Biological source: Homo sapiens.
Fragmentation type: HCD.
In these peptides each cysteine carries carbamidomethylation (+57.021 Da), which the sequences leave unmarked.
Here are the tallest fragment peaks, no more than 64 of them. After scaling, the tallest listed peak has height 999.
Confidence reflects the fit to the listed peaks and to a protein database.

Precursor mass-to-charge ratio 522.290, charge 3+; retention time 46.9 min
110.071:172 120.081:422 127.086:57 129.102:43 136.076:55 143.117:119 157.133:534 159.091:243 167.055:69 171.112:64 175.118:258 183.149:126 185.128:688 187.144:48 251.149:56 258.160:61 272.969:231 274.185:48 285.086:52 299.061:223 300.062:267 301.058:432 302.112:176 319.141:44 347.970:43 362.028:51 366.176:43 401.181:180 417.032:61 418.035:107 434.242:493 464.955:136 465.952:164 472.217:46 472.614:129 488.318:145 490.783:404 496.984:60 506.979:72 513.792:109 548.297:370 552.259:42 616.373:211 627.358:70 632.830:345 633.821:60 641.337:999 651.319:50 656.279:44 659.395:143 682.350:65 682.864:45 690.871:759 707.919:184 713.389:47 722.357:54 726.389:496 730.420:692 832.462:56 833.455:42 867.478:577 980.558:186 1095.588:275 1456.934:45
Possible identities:
* IAVWDLHNQTLVR: 99%
Mods: none
Molecular formula: C71H113N21O19
Explained intensity: 66%
Backbone bonds with an ion: 11 of 12
Residues the ladder does not order: T10-L11
Ions assigned: Imm-H (110.071), int AV-CO (143.117), a2 (157.133), Imm-W (159.091), int AV (171.112), y1 (175.118), b2 (185.128), int LH (251.149), y2 (274.185), int WD (302.112), int DLH (366.176), int VWD (401.181), y7++ (434.242), int AVWD (472.217), y4 (488.318), y8++ (490.783), y9++ (548.297), y5 (616.373), y10++ (641.337), y11++ (690.871), y6-NH3 (713.389), y12++ (726.389), y6 (730.420), y7 (867.478), y8 (980.558), y9 (1095.588)